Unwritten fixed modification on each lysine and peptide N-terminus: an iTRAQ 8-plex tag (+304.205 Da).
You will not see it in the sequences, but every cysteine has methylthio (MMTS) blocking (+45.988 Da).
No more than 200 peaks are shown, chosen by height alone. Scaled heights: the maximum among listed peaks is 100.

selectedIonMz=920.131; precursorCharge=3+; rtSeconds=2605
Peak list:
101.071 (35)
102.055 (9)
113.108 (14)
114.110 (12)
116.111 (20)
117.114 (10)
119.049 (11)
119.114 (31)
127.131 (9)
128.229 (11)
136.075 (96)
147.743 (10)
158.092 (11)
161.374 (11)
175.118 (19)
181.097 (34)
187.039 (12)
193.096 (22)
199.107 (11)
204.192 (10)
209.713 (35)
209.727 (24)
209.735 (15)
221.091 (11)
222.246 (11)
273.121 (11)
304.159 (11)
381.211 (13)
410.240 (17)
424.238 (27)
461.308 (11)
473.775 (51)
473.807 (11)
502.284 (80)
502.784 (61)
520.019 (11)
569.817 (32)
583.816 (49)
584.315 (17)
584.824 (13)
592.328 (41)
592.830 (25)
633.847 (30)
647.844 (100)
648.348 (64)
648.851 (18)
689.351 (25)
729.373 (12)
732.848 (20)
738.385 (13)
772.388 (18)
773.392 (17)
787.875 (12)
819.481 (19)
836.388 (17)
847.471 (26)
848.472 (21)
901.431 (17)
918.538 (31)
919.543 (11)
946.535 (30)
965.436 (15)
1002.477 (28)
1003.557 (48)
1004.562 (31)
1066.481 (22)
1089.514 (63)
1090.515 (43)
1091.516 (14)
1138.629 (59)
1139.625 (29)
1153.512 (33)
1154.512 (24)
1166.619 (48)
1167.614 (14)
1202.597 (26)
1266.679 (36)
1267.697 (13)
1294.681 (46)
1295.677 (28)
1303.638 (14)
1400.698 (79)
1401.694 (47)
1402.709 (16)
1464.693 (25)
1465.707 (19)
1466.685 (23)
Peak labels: y1 +R at 175.118 | y2 +E at 304.159 | y6 at 689.351 | y7 +M[Oxidation] at 836.388 | y8 +E at 965.436 | y9 +T at 1066.481 | y10 +S at 1153.512 | y13 +PTL at 1464.693 | y13²⁺ at 732.848 | b1 +R at 461.308 | b5 at 847.471 | b5²⁺ at 424.238 | b6 +V at 946.535 | b6²⁺ at 473.775 | b7 +G at 1003.557 | b7²⁺ at 502.284 | b8 +Y at 1166.619 | b8²⁺ at 583.816 | b9 +Q at 1294.681 | b9²⁺ at 647.844 | y1-NH3 at 158.092 | y7-CH4SO at 772.388 | y8-CH4SO at 901.431 | y9-CH4SO at 1002.477 | y10-CH4SO at 1089.514 | y11-CH4SO at 1202.597 | y12-CH4SO at 1303.638 | y13-CH4SO at 1400.698 | y14-H2O²⁺ at 787.875 | b11-NH3²⁺ at 738.385 | a5 at 819.481 | a8 at 1138.629 | a9 at 1266.679 | internal PT-H2O at 181.097 | internal GY-CO at 193.096 | internal PT at 199.107 | internal GY at 221.091 | immonium Q at 101.071 | immonium E at 102.055 | immonium Y at 136.075 | reporter ion at 113.108 | reporter ion at 114.110 | reporter ion at 116.111 | reporter ion at 117.114 | reporter ion at 119.114 | b7²⁺ 13C at 502.784 | b8²⁺ 13C at 584.315 | b9²⁺ 13C at 648.348 | b9²⁺ 13C2 at 648.851 | y7-CH4SO 13C at 773.392 | b5 13C at 848.472 | b7 13C at 1004.562 | y10-CH4SO 13C at 1090.515 | y10-CH4SO 13C2 at 1091.516 | a8 13C at 1139.625 | y10 13C at 1154.512 | b8 13C at 1167.614 | b9 13C at 1295.677 | y13-CH4SO 13C at 1401.694 | y13-CH4SO 13C2 at 1402.709 | y13 13C at 1465.707
Plausible peptides:
1. RMPSAVGYQPTLSTEM[Oxidation]GSLQER: 0.99
PTMs: oxidation on M16
Chemical formula: C109[13C]7H192N33[15N]O39S2
Bonds covered: 13 of 21
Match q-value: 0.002
Observed mass: 2757.371 Da

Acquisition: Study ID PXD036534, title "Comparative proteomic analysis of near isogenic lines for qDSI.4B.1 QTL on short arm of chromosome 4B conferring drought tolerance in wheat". Species: Triticum aestivum. Enzymatic digestion was performed using trypsin. The experiment used Q Exactive HF as its mass spectrometer.